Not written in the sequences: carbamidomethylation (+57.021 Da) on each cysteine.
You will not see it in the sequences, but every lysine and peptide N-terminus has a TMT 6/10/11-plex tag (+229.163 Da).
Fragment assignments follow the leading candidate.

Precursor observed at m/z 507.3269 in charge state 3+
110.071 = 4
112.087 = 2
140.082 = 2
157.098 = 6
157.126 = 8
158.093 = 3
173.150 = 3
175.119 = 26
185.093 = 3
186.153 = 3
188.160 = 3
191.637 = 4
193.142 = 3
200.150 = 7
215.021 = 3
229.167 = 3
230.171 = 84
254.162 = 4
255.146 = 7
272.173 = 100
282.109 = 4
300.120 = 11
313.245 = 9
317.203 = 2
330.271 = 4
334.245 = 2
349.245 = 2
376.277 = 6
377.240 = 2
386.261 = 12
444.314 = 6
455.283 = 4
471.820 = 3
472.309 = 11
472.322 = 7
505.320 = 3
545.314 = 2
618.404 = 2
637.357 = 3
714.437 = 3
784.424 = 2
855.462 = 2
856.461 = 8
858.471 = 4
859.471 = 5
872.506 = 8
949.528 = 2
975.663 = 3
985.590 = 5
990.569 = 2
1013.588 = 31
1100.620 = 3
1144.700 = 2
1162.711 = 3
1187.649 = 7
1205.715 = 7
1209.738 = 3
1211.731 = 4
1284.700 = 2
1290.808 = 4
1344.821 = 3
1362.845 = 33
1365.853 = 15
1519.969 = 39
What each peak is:
m/z 376.28: y1
m/z 505.32: y2
m/z 618.40: y3
m/z 975.66: y4
m/z 317.20: b1
m/z 545.31: b3
m/z 1144.70: b6
m/z 1519.97: prec
m/z 230.17: cleaved tag
Call: SVEKIEK, probability 90%
Elemental formula: C60[13C]12H125N12[15N]3O19; Theoretical neutral mass: 1518.9590 Da; Error: -0.1 ppm; Matched intensity: 25%; Cleavages seen: 5 of 6; Species: Homo sapiens; Order taken from the database: V2-E3

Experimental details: Source organism: Homo sapiens. The sample: strain: iPSC line with NKX2-1 GFP and SFTPC tdTomato reporters; material: iPSC-derived alveolar epithelial type 2 cells; genotype: doxycycline-inducible KRAS G12D in AAVS1; extract: whole proteome; tmt mix: doxycycline vs vehicle. The protease here was trypsin. Instrument used: Q Exactive HF-X. Fragment m/z values are singly charged equivalents where a charge could be assigned, and as recorded otherwise.